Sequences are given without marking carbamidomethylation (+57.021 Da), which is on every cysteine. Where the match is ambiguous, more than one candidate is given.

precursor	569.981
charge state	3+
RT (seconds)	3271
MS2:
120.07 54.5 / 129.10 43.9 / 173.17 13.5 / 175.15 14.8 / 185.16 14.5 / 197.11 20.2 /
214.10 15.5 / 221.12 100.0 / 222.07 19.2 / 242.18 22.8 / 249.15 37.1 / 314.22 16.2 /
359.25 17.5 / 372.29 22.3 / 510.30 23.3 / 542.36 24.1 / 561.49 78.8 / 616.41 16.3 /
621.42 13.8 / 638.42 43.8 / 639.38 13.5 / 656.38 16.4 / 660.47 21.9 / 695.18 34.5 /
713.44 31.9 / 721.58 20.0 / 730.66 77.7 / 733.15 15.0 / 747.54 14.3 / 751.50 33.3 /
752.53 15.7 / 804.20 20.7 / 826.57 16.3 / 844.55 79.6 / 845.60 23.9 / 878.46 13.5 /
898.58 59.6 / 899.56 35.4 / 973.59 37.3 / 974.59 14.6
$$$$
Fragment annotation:
a2 221.12
y8 844.55
y14^2+ 730.66
F immonium 120.07
y9 973.59
b2 249.15
y13^2+ 695.18
y10-18^2+ 542.36
y8 13C 845.60
y6 660.47
y15^2+ 804.20
y14-18^2+ 721.58
y3 359.25
y8-18 826.57
y1 175.15
y9 13C 974.59
y7 747.54
Top candidate: TFASSLKEPSSTLAIR
Estimated confidence: 0.99
Modified residues: none
Molecular formula: C75H126N20O25
Calculated mass: 1706.9203 Da
Bond coverage: 9 of 15
Observed mass: 1706.921 Da
Order not fixed by the main ion series: S4-K7, S11-L13, A14-I15

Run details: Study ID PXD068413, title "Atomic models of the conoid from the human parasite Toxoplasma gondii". The sample analysed here came from Toxoplasma gondii. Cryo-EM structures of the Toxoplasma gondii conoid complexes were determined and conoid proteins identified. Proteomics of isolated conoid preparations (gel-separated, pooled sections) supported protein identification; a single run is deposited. Protease used: trypsin. These spectra were measured on Orbitrap Eclipse. Fragment masses are of low resolution, good to about 0.5 m/z.